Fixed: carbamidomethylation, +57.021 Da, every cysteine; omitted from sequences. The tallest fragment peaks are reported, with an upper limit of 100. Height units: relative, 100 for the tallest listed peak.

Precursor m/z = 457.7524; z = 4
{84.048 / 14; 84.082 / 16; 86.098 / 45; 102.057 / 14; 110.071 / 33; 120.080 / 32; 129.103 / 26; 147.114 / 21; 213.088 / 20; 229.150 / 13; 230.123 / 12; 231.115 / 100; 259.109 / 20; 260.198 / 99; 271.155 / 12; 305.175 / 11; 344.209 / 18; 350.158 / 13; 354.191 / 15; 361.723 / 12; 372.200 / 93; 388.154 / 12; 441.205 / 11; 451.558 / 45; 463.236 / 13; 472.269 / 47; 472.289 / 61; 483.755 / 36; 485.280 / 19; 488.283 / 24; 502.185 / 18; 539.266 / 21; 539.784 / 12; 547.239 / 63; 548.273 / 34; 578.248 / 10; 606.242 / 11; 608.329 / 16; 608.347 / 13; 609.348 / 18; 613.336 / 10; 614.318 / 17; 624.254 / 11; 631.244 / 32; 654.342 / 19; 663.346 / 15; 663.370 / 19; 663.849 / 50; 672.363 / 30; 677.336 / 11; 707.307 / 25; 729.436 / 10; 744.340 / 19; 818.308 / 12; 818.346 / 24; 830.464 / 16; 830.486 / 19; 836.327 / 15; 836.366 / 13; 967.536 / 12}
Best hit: RNTIQFTHTQIEAIR - confident
Molecular formula: C79H130N26O24
Backbone bonds with an ion: 9 of 14
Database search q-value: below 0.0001
Protein: RNA helicase aquarius (AQR, O60306)
Protein's organism: Homo sapiens
Measured neutral mass: 1826.980 Da
Ions assigned:
mz,ion
488.28,y4
729.44,y6
830.46,y7
967.54,y8
608.33,y10^2
672.36,y11^2
271.16,b2
372.20,b3
485.28,b4
613.34,b5
614.32,b10^2
663.35,y11-H2O^2
663.85,y11-NH3^2
354.19,b3-H2O
344.21,a3
86.10,immonium L/I
110.07,immonium H
120.08,immonium F

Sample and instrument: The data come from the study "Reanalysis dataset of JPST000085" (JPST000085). This one is from Homo sapiens. Recorded for this sample: strain: 585A1 induced pluripotent stem cell line; material: cells. Protein digestion was performed with trypsin. Instrument = TripleTOF 5600.